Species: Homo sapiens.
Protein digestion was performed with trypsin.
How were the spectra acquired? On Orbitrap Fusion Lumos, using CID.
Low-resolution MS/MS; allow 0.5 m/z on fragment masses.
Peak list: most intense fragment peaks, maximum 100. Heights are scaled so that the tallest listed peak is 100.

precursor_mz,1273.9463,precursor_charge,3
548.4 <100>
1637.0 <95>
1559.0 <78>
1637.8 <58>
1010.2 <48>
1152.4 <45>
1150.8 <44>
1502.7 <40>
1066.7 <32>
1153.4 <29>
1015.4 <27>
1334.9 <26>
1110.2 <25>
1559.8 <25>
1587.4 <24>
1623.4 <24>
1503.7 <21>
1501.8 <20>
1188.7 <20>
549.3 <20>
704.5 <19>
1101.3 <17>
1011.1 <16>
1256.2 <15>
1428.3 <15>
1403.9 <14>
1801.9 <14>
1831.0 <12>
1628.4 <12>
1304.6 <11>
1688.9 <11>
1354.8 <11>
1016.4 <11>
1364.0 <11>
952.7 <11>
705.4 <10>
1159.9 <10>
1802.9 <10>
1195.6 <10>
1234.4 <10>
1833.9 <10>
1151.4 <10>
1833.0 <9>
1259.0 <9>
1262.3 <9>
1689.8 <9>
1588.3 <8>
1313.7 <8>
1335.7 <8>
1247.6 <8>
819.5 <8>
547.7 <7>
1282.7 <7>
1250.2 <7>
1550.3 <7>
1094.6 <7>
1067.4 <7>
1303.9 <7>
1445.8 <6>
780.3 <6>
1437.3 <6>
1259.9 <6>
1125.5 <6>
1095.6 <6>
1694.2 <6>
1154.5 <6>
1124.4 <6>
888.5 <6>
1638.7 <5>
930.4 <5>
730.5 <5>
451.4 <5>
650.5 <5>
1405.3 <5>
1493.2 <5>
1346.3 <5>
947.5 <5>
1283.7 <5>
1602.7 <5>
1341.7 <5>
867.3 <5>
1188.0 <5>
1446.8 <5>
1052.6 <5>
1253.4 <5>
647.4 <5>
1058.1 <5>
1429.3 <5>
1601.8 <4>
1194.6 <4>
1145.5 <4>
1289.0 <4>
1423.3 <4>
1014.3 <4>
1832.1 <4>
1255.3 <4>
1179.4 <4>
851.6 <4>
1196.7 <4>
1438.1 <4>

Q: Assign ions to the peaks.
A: 451.4 (y1), 548.4 (y2), 549.3 (y2+i), 647.4 (y3), 704.5 (y4), 705.4 (y4+i), 730.5 (b10^2), 819.5 (y5), 947.5 (y6), 952.7 (b14^2), 1010.2 (b15^2), 1015.4 (b6), 1016.4 (b6+i), 1066.7 (b16^2), 1094.6 (y7), 1095.6 (y7+i), 1110.2 (b17^2), 1150.8 (b18-H2O^2), 1152.4 (b7), 1153.4 (b7+i), 1159.9 (b18^2), 1188.0 (b19^2), 1195.6 (y8), 1196.7 (y8+i), 1282.7 (y9), 1283.7 (y9+i), 1334.9 (y22^2), 1354.8 (b22-H2O^2), 1364.0 (b22^2), 1428.3 (b23-H2O^2), 1437.3 (b23^2), 1445.8 (y10), 1446.8 (y10+i), 1502.7 (y11), 1503.7 (y11+i), 1559.0 (b25^2), 1587.4 (b26^2), 1601.8 (y12), 1602.7 (y12+i), 1637.0 (b27^2), 1688.9 (y13), 1689.8 (y13+i), 1801.9 (y14), 1802.9 (y14+i)

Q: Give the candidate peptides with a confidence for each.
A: (+304.21)-ESETC(+45.99)DHPPIVSEEDISVGYSTFQDGVPK(+304.21)
Chance of being right: 0.99

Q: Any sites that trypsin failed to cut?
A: Zero.